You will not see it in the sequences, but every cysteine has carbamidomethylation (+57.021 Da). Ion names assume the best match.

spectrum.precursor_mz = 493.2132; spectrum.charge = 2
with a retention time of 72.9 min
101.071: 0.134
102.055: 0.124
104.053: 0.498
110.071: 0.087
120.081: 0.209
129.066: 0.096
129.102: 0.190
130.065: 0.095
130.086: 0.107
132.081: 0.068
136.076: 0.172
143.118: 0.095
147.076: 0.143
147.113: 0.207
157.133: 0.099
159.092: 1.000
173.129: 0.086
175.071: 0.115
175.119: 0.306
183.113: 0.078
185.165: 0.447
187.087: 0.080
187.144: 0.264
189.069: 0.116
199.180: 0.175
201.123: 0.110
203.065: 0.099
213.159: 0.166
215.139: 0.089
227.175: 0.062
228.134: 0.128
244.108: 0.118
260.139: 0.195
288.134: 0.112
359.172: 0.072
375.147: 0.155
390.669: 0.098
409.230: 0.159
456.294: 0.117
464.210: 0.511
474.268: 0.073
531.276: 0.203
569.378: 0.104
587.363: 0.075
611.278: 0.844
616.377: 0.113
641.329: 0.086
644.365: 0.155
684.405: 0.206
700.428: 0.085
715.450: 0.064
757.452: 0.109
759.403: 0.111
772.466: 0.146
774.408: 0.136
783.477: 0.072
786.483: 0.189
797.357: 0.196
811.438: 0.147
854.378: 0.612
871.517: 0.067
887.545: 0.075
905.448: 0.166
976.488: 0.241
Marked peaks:
175.119 → y1
464.210 → y4
611.278 → y5
797.357 → y6
854.378 → y7
189.069 → b2
375.147 → b3
390.669 → y6-NH3^2
147.076 → int. SS-CO
175.071 → int. SS
203.065 → int. SD
244.108 → int. GW
104.053 → immonium M
120.081 → immonium F
159.092 → immonium W
Interpretation: MGWFSSDR, 99%
Monoisotopic mass: 984.4124 Da | Cleavages seen: 5 of 7 | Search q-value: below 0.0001 | Precursor neutral mass: 984.412 Da | Residues the ladder does not order: S5-D7

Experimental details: Digestion was done with trypsin. Setup: Orbitrap Exploris 480, HCD.